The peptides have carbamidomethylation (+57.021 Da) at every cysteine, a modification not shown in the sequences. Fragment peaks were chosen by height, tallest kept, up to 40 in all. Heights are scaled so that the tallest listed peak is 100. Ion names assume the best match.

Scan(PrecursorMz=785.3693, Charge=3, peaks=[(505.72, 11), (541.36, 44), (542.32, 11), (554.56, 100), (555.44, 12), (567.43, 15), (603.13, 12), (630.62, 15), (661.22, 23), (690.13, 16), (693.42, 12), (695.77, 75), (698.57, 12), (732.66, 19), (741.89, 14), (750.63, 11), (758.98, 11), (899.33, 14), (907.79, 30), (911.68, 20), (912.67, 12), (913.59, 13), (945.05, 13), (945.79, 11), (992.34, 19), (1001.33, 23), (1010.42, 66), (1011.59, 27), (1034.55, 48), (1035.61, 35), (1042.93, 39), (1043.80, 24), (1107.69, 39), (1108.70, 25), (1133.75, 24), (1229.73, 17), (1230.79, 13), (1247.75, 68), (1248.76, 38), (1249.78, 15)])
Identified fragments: y5 541.36 | y8 +KED 913.59 | y9 +P 1010.42 | y10 +P 1107.69 | y10++ 554.56 | y12++ +VN 661.22 | y17++ 945.05 | y17+++ 630.62 | b5 693.42 | b8 +PED 1034.55 | b9 +V 1133.75 | b10 +N 1247.75 | b15++ 907.79 | b9++ or b14+++ 567.43 | y5 13C 542.32 | y9 13C 1011.59 | b8 13C 1035.61 | y10 13C 1108.70 | b10 13C 1248.76
Sequence: [Acetyl]-FFEARPEDVNPPKEDYGSSK (less likely)

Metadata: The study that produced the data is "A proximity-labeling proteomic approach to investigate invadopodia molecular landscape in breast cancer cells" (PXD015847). Sample from Homo sapiens. BioID proximity biotinylation was used to map the in-cell neighbours of the invadopodia protein Tks5 in MDA-MB-231 breast cancer cells seeded on gelatin. Biotinylated proteins captured from cells expressing full-length Tks5-BirA*, PX-domain-deleted Tks5-BirA* (short form, not localized to invadopodia) or BirA* alone were compared by label-free quantification, with biological duplicates each injected three times. Sample conditions: strain: MDA-MB-231; material: cells; extract: avidin pulldown of biotinylated proteins. The digest was prepared with trypsin. The experiment used LTQ Orbitrap Velos as its mass spectrometer. Fragment m/z values are accurate only to about 0.5.